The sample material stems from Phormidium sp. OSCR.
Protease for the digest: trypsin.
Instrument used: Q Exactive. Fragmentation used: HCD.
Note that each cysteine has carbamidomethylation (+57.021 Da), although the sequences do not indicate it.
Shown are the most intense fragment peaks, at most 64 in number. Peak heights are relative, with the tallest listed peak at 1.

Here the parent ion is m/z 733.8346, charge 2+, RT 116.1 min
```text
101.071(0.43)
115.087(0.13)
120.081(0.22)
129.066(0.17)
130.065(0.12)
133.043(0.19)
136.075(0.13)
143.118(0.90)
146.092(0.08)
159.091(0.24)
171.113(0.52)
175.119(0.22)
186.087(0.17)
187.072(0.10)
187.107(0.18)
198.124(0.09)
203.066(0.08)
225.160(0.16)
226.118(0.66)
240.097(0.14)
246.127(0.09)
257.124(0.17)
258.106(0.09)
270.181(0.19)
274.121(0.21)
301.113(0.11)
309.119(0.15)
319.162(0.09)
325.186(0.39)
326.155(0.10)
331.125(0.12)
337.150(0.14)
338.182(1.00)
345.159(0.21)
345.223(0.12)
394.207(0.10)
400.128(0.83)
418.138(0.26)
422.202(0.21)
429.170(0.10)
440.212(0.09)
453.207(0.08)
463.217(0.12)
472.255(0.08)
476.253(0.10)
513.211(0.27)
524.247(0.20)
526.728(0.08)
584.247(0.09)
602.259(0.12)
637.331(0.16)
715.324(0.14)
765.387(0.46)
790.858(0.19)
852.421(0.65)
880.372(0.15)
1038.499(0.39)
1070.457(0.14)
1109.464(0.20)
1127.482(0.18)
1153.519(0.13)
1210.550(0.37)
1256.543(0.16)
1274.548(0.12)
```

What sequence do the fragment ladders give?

The precursor at m/z 733.8346 with charge 2+ has a neutral mass of 1465.655 Da.

With water plus a proton (19.018) as the starting point, the y ladder from the C-terminus reads:
y1 175.119: +156.101 = R
y2 338.182: +163.063 = Y
y3 453.207: +115.025 = D
y4 524.247: +71.040 = A
y5 637.331: +113.084 = L/I
y ion 765.387: +128.056 = maybe Q, or A + G; order not shown
y ion 852.421: +87.034 = S
y ion 1038.499: +186.078 = W
y ion 1153.519: +115.020 = D
y ion 1210.550: +57.031 = G
MH+ - last y ion: 256.11 = tentatively Q + Q

b-ion ladder, read starting at the N-terminus, from a single proton (1.007):
b ion 129.066: +128.059 = maybe Q, or A + G; order not shown
b ion 257.124: +128.058 = Q
b ion 429.170: +172.046 = maybe D + G; order not shown

That gives [gap 128.059]QGDWS[gap 128.056]LADYR; these steps do not settle the rest. Leu and Ile weigh the same, so both are written L.

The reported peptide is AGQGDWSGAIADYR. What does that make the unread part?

AG weighs 128.059, for the gap of 128.059.
GA weighs 128.059, for the gap of 128.056.
Its calculated mass is 1465.659 Da, and the precursor gives 1465.655.

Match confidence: secure
Ions assigned:
338.182: y2+
852.421: y8+
765.387: y7+
101.071: a2+
1038.499: y9+
1210.550: y11+
159.091: immonium W
175.119: y1+
524.247: y4+
257.124: b3+
129.066: b2+
637.331: y5+
240.097: b3-NH3+
1153.519: y10+
136.075: immonium Y
463.217: int IADY
1274.548: b13-H2O+
301.113: int QGD
429.170: b5+
453.207: y3+